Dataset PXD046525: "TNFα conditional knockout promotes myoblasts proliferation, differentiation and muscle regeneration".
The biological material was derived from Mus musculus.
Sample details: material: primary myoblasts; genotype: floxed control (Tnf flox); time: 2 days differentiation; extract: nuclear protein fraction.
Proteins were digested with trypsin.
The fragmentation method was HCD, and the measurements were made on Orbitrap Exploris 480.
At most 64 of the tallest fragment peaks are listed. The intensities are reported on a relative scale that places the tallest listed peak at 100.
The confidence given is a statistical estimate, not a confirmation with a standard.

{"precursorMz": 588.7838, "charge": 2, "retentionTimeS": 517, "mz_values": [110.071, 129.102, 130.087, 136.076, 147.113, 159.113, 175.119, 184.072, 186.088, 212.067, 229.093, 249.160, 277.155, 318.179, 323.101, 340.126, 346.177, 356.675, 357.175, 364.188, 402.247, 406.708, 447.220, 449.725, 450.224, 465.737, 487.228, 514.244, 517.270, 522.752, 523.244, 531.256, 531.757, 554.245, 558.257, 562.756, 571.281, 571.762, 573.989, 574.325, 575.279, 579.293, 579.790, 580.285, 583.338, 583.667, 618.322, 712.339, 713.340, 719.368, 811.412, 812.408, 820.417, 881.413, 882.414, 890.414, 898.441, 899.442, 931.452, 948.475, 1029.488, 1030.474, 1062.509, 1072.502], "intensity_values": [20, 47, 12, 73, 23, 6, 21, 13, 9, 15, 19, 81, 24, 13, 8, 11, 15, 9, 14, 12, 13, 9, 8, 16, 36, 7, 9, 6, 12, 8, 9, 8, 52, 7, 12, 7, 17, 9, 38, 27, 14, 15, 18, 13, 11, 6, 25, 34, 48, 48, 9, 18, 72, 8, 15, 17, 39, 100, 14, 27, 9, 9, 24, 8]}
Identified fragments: 175.119 y1 | 402.247 y3 | 517.270 y4 | 618.322 y5 | 719.368 y6 | 820.417 y7 | 948.475 y8 | 1062.509 y9 | 531.757 y9 2+ | 229.093 b2 | 931.452 y8-NH3 | 465.737 y8-H2O 2+ | 522.752 y9-H2O 2+ | 523.244 y9-NH3 2+ | 212.067 b2-NH3 | 340.126 b3-NH3
Top hit: NNQTTTDNLR (confidence 99%)
Chemical formula: C45H77N17O20
Calculated mass: 1175.5531 Da
Intensity explained: 28%
Bonds covered: 8 of 9
Source protein: CCR4-NOT transcription complex subunit 10 (Cnot10, Q8BH15)
Species: Mus musculus
Neutral mass: 1175.553 Da
Further peaks fit a co-eluting peptide: LYSVHQEGNK (2+, m/z 587.80): 147.113 y1 | 277.155 b2 | 318.179 y3 | 364.188 b3 | 447.220 y4 | 575.279 y5 | 712.339 y6 | 811.412 y7 | 898.441 y8